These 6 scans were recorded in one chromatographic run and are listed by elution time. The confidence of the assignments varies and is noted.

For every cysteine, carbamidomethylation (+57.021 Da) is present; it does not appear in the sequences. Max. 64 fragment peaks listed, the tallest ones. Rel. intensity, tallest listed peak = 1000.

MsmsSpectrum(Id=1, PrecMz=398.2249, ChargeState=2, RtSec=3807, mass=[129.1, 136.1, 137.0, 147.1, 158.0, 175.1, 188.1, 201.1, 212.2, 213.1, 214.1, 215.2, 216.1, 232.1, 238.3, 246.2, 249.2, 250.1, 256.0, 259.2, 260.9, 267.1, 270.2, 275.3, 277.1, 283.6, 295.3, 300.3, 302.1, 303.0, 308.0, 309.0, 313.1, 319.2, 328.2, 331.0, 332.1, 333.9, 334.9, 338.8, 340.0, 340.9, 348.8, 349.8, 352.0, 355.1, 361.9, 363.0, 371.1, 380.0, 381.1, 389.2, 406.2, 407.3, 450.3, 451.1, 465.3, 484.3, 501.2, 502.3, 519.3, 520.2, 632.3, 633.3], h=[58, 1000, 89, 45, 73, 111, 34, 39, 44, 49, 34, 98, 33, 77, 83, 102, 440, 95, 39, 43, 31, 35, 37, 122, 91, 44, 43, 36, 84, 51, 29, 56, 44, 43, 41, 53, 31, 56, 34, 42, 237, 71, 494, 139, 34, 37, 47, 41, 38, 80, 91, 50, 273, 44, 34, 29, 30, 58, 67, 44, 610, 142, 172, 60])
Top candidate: YLLSSGR
Confidence: 0.95
Could also be: none in contention
Share of listed intensity explained: 35%; Source protein: Adenosylhomocysteinase (SAH1, P39954); Location: 331-337
Matched peaks: 158.0 y1-NH3, 175.1 y1, 232.1 y2, 249.2 a2, 259.2 b2-H2O, 277.1 b2, 302.1 y3-NH3, 319.2 y3, 406.2 y4, 407.3 y4 isotope, 519.3 y5, 520.2 y5 isotope, 632.3 y6, 633.3 y6 isotope

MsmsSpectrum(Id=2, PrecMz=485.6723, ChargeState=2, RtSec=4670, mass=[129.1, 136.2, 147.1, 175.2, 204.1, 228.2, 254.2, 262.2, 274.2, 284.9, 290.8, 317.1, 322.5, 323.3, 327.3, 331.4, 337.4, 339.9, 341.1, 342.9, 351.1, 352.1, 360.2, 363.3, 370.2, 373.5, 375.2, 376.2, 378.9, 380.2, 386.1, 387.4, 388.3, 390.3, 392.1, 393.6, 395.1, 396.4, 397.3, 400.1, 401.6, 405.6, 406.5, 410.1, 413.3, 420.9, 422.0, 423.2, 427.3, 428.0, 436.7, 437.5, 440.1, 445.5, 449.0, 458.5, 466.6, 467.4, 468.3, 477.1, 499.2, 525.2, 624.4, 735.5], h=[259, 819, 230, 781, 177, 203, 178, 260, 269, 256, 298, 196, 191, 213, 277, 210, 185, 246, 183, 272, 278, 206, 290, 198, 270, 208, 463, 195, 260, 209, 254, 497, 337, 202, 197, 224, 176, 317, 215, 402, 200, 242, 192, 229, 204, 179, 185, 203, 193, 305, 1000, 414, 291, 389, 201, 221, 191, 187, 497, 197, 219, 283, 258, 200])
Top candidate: no peptide assigned

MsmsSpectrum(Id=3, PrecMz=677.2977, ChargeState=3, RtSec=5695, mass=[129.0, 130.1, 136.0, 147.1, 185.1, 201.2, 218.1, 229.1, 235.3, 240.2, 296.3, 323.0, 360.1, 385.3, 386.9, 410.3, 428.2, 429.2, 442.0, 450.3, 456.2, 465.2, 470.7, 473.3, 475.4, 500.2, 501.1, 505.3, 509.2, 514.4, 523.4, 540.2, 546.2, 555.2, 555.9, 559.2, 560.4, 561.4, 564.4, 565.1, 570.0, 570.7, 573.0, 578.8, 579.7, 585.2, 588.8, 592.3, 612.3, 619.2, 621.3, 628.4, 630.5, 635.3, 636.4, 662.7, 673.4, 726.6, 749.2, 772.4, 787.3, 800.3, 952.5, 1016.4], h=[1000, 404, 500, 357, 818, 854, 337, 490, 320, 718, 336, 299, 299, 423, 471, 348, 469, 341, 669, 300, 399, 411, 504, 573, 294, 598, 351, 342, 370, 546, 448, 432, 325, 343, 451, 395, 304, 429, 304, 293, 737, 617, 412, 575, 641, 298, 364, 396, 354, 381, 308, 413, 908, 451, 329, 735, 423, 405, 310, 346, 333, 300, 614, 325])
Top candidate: not identified

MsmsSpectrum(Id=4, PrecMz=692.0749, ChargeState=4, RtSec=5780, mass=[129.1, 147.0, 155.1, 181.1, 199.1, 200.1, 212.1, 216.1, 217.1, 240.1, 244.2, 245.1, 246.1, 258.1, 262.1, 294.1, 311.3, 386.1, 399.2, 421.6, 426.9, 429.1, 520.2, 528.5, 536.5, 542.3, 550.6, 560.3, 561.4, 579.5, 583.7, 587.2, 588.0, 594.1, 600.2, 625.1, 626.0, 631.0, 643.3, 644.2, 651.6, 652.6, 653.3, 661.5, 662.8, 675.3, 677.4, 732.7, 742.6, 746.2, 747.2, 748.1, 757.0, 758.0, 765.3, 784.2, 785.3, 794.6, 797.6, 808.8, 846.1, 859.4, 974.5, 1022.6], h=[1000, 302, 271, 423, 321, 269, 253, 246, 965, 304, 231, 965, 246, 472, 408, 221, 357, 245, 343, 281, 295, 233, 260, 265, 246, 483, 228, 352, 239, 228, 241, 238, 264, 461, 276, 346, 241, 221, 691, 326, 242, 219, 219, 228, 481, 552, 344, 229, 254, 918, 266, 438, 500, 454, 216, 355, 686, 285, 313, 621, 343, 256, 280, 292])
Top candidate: unassigned

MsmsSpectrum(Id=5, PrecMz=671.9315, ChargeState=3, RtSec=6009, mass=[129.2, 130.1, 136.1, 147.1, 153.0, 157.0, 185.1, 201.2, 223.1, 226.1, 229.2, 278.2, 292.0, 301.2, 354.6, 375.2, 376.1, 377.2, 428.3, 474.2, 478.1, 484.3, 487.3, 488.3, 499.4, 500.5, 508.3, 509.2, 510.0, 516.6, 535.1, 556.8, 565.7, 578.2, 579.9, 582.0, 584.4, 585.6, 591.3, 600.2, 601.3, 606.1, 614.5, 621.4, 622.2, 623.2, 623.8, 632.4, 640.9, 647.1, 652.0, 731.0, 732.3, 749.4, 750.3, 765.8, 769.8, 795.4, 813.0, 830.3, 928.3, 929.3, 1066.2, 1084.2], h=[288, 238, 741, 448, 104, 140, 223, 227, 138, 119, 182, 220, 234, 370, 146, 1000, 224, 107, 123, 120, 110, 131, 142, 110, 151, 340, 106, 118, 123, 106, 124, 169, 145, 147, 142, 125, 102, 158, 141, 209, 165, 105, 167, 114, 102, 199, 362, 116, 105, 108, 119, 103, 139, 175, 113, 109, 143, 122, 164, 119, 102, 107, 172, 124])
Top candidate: HYS(ph)DDDDSSYQFVPMK
Confidence: 0.98
Could also be: none in contention
Share of listed intensity explained: 38%; Source protein: Protein SPA2 (SPA2, P23201); Location: 1261-1276
Matched peaks: 136.1 imm Y, 147.1 y1, 278.2 y2, 301.2 b2, 375.2 y3, 376.1 y3 isotope, 474.2 y4, 500.5 y8(2+), 508.3 b8(2+), 584.4 b10-H3PO4(2+), 600.2 b5-H3PO4, 621.4 y5, 749.4 y6, 830.3 b7-H3PO4, 928.3 b7

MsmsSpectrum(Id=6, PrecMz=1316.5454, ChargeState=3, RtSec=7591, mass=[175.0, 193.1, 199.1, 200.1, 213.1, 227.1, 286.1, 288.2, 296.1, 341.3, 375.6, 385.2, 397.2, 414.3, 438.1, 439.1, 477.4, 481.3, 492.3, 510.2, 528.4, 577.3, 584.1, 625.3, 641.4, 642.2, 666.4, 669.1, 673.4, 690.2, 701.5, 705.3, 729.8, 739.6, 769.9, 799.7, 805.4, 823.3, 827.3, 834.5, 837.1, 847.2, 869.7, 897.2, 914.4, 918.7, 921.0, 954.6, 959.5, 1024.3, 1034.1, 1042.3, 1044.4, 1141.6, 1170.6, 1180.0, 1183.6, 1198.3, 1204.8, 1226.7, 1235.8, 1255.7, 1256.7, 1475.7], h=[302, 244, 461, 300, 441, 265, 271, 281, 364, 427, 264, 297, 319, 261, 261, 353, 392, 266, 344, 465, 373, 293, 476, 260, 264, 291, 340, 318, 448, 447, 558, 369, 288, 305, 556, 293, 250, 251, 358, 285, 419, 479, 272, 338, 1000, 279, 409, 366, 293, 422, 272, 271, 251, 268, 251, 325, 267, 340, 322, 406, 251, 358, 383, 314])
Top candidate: unidentified

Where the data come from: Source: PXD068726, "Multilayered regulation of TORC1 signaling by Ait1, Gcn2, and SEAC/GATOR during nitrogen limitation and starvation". This sample is of Saccharomyces cerevisiae origin. Proteins reduced/alkylated (TCEP, iodoacetamide), digested with LysC then trypsin, C18 desalted, phosphopeptides enriched with Ti(IV)-IMAC (flow-through kept for total protein); label-free LC-MS/MS on Orbitrap Fusion Lumos. The proteins were cleaved with trypsin. The instrument was Orbitrap Fusion Lumos. MS2 resolution: low (0.5 m/z tolerance).